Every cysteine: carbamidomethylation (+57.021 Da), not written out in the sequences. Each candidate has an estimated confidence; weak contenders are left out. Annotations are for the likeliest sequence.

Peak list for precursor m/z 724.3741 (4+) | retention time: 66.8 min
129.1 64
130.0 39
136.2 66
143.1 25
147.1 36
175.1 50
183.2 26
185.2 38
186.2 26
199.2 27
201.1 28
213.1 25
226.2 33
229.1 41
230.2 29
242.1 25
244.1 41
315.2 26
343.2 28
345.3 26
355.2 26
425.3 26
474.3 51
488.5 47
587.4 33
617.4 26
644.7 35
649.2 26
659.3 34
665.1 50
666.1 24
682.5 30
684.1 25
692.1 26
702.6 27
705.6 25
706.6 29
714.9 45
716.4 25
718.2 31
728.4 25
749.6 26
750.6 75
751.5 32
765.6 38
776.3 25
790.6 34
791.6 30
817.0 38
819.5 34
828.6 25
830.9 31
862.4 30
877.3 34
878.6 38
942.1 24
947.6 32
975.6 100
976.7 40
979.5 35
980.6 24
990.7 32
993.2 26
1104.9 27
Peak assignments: 975.6 [y8] | 750.6 [y6] | 136.2 [imm Y] | 129.1 [b2] | 474.3 [y4] | 175.1 [y1] | 488.5 [y8^2] | 976.7 [y8 M+1] | 878.6 [y7] | 587.4 [y5] | 947.6 [b9] | 343.2 [b7^2] | 242.1 [b3] | 942.1 [y25^3]
Call: AGLSLKDM(ox)DLVEVNEAFAPQYLAVER 0.99
Theoretical neutral mass: 2893.4532 Da
Backbone bonds with an ion: 11 of 25
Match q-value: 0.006
From protein: 3-ketoacyl-CoA thiolase, mitochondrial (ACAA2, P42765)
Position in protein: 307-332
Species: Homo sapiens
Measured neutral mass: 2893.467 Da
Residues the ladder does not order: S4-D7, M8-D9, L10-A18, A23-E25

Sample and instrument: Taxonomy: Homo sapiens. The study proposes an S-Trap-based microproteomics workflow on laser-capture microdissected Congo-red-positive areas of endomyocardial biopsies, with an intensity-based scoring algorithm for amyloid typing. Mass spectrometry typing was compared with immunohistochemistry and clinical data in patients with cardiac amyloidosis and inconclusive immunohistochemistry or atypical phenotype. The peptides come from proteins digested with trypsin. Data were collected with HCD fragmentation on Orbitrap Fusion. Low-resolution MS/MS; allow 0.5 m/z on fragment masses.